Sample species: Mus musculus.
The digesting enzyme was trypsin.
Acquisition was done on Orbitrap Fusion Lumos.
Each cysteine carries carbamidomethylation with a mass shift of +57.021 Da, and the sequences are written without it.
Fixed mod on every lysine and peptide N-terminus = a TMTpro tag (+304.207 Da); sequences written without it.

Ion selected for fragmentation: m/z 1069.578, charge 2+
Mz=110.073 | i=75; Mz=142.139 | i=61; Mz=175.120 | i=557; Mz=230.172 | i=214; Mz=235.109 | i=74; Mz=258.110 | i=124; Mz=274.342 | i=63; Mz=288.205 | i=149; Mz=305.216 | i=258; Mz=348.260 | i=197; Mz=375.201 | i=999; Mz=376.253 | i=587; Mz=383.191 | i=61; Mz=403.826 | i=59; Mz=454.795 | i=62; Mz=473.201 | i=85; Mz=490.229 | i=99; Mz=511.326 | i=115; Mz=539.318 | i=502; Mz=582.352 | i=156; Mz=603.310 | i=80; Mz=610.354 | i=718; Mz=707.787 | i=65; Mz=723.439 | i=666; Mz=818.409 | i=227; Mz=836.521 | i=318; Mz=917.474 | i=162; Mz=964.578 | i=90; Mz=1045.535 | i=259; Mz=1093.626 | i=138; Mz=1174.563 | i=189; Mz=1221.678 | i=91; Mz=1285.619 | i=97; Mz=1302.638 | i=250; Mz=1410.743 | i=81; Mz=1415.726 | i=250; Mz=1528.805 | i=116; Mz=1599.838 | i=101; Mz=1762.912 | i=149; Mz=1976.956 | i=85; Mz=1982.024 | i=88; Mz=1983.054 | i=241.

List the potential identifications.
1. AYALLQEQVGGTLDAER (prob. 99%)

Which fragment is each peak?
y1 at 175.120, internal YA at 235.109, internal QE at 258.110, intact tag at 305.216, a1 at 348.260, y3 at 375.201, b1 at 376.253, y4-17 at 473.201, y4 at 490.229, a2 at 511.326, b2 at 539.318, a3 at 582.352, y5 at 603.310, b3 at 610.354, b4 at 723.439, y8 at 818.409, b5 at 836.521, y9 at 917.474, b6 at 964.578, y10 at 1045.535, b7 at 1093.626, y11 at 1174.563, b8 at 1221.678, y12-17 at 1285.619, y12 at 1302.638, y13 at 1415.726, y14 at 1528.805, y15 at 1599.838, y16 at 1762.912